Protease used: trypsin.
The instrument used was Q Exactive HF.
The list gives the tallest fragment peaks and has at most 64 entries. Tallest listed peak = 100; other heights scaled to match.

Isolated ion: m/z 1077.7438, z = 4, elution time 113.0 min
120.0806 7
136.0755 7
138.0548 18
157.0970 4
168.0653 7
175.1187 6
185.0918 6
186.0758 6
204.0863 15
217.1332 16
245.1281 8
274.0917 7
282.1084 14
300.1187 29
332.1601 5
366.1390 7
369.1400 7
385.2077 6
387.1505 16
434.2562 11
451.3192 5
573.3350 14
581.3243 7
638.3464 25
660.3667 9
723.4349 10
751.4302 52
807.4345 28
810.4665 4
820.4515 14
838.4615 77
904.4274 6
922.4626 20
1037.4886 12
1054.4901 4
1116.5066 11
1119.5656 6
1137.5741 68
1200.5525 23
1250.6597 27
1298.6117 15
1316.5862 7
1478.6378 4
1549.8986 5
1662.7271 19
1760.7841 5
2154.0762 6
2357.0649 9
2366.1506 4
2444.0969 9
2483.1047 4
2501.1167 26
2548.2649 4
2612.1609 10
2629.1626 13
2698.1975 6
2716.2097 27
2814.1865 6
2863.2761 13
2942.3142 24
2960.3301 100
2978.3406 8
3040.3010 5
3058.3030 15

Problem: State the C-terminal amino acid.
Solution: R (arginine).

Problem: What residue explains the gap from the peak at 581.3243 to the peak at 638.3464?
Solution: Here the gap is 57.0221, a match for glycine (G) with its residue mass of 57.0215.

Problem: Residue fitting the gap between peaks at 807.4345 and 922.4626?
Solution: They sit 115.0281 apart, and that matches aspartate (D) (residue mass 115.0269).

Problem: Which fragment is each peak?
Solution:
ion	m/z
y27-H3PO4	2960.3301
b5	838.4615
b8	1137.5741
b4	751.4302
internal PSD	300.1187
y7	807.4345
b9	1250.6597
y25-H3PO4	2716.2097
y23-H3PO4	2501.1167
b3	638.3464
y10	1200.5525
y8	922.4626
y14	1662.7271
internal PF-CO	217.1332
internal SPSD	387.1505
y27	3058.3030
b5-H2O	820.4515
y5	573.3350
internal PSD-H2O	282.1084
y26-H3PO4	2863.2761
y9	1037.4886
b1	434.2562
a4	723.4349
y6	660.3667
y22-H3PO4	2444.0969
y21-H3PO4	2357.0649
internal PF	245.1281
b2	581.3243
imm Y	136.0755
imm F	120.0806
y1	175.1187
b8-H2O	1119.5656
y25	2814.1865
b18	2154.0762
internal ISPS	385.2077
internal SP	185.0918
y27-H2O	3040.3010
internal PFS	332.1601
y12	1478.6378
b20	2366.1506
b22-H3PO4	2548.2649
internal SP-CO	157.0970
a5	810.4665

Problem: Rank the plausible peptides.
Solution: (tmtpro)-EFGISPSDIPFSQGSGSRPDLS(ph)PSYDYDDFSPSITR 0.95

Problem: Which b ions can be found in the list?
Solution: b1, b2, b3, b4, b5, b8, b9, b18 and b20.